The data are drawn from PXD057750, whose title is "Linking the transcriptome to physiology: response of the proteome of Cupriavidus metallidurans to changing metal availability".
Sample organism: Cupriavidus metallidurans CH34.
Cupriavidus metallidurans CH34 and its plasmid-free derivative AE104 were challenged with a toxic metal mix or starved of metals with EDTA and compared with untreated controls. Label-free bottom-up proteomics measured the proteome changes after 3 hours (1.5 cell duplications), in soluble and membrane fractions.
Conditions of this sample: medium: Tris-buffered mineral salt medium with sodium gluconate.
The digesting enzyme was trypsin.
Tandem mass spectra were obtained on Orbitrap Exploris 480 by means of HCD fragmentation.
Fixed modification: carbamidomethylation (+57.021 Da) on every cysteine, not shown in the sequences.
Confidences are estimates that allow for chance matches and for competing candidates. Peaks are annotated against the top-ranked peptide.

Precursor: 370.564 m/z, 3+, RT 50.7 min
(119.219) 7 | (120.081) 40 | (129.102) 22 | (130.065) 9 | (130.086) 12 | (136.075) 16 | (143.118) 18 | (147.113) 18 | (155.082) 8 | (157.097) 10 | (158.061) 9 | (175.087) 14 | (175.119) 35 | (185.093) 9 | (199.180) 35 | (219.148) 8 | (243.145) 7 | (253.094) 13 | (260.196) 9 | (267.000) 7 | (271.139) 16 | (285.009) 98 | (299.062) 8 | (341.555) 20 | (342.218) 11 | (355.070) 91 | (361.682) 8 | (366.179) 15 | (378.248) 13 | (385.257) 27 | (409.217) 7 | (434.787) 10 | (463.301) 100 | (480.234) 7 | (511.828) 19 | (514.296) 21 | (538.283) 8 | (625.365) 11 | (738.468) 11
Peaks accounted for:
y1+: 175.119
y3+: 385.257
y6++: 378.248
y7++: 434.787
y8++: 463.301
y9++: 511.828
y9+++: 341.555
b2+: 185.093
y6-NH3+: 738.468
a2+: 157.097
Leading candidate: SPGITIRPIR
Estimated confidence: 99%
Modifications: none | Chemical formula: C49H88N16O13 | Explained intensity: 31% | Protein: Acyl-CoA dehydrogenase putative medium-chain acyl-CoA dehydrogenase (Rmet_5530, Q1LBT7) | Residues: 194-203 | Protein's organism: Cupriavidus metallidurans